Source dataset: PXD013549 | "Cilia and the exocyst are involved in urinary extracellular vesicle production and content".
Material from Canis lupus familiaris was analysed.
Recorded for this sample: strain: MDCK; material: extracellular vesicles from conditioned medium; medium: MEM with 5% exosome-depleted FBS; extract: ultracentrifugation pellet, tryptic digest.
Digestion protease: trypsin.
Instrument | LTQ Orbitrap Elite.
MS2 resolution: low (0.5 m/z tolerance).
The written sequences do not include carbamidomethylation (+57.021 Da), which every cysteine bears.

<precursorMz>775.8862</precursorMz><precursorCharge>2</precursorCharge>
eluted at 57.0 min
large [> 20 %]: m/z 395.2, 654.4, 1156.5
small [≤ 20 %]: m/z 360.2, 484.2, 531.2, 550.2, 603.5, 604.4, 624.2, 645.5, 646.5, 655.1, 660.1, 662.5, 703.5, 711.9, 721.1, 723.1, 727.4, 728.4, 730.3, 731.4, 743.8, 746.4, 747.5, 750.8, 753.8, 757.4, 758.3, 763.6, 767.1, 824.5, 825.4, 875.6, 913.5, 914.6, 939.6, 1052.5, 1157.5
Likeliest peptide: AGDVRLDTVGGDGYR
Chance of being right: 0.99
Chemical formula: C64H103N21O24; Calculated monoisotopic mass: 1549.7485 Da; Precursor error: +6.0 ppm; Explained intensity: 59%; Cleavages seen: 6 of 14; Neutral mass: 1549.758 Da; Residues the ladder does not order: A1-G2, V4-R5, L6-D7, T8-V9, G10-D12, G13-R15
Peak assignments: 395.2: y3; 624.2: y6; 824.5: y8; 1052.5: y10; 654.4: y12 2+; 711.9: y13 2+; 727.4: b7; 1156.5: b12; 550.2: y5-NH3; 728.4: b7 iso1; 825.4: y8 iso1; 1157.5: b12 iso1